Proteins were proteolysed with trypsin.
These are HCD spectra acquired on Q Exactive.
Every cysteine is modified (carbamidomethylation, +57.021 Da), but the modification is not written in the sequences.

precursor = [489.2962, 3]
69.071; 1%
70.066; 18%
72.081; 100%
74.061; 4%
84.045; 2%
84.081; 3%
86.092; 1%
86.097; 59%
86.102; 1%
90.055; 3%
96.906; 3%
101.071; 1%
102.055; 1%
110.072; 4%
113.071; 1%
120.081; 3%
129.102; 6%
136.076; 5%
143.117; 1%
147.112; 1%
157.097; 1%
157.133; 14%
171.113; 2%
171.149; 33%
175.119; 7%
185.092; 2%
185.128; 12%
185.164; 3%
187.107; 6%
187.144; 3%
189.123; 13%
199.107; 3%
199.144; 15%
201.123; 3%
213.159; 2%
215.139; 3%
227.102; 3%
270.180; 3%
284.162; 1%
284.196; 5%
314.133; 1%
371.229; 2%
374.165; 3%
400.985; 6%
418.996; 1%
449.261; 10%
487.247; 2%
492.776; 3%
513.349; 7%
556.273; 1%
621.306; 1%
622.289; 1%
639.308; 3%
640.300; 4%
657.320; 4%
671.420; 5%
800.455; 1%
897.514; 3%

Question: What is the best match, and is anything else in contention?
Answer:
- VVAIVSPESAPIKR (confidence 0.99)

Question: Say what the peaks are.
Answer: immonium P at 70.07, immonium V at 72.08, immonium E-H2O at 84.05, immonium K-NH3 at 84.08, immonium L/I at 86.10, immonium E at 102.06, int. VA-CO at 143.12, int. SP-CO at 157.10, int. AI-CO at 157.13, int. VA at 171.11, a2+ at 171.15, y1+ at 175.12, int. SP at 185.09, int. AI at 185.13, int. IV-CO at 185.16, int. VS at 187.11, int. PE-CO at 199.11, b2+ at 199.14, int. IV at 213.16, int. PE at 227.10, b3+ at 270.18, int. VSP at 284.16, int. VAI at 284.20, int. SPE at 314.13, int. AIVS at 371.23, y8++ at 449.26, y9++ at 492.78, y4+ at 513.35, y6+ at 671.42, y7+ at 800.46, y8+ at 897.51